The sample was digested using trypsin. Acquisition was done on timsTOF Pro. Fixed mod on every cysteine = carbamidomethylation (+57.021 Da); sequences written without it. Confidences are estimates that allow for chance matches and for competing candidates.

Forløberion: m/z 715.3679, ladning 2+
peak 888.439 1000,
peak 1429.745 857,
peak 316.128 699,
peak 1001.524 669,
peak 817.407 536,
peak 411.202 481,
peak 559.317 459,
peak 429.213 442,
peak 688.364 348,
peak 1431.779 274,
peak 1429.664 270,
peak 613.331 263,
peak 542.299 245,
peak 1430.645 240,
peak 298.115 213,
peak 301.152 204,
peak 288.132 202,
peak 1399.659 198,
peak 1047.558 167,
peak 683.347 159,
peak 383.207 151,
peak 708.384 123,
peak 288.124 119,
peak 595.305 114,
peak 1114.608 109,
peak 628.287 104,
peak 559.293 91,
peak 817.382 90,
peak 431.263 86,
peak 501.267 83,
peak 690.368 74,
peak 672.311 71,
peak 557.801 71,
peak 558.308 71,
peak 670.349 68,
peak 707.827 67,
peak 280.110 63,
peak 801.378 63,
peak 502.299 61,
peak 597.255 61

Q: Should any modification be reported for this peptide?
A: None to report.

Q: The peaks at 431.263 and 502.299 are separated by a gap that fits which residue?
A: Gap 71.036: alanine (A), residue mass 71.037.

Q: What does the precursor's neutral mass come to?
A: 1428.721 Da. Working: subtract the proton mass 1.00728 from the m/z, then multiply by 2.

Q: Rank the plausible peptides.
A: EWILAEEGAINGK
ID confidence: secure

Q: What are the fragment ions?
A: [(288.132, "a2"), (298.115, "b2-H2O"), (301.152, "y3-NH3"), (316.128, "b2"), (411.202, "b3-H2O"), (429.213, "b3"), (431.263, "y4"), (501.267, "y10++"), (502.299, "y5"), (542.299, "b4"), (557.801, "y11++"), (558.308, "y11++ 13C"), (559.317, "y6"), (613.331, "b5"), (670.349, "y7-H2O"), (688.364, "y7"), (817.407, "y8"), (888.439, "y9"), (1001.524, "y10"), (1114.608, "y11")]

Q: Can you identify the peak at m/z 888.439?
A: m/z 888.439: y9, the last 9 residues (AEEGAINGK), charge 1+.

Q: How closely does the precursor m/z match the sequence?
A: Since the calculated m/z is 715.3697, the error works out to -2.5 ppm.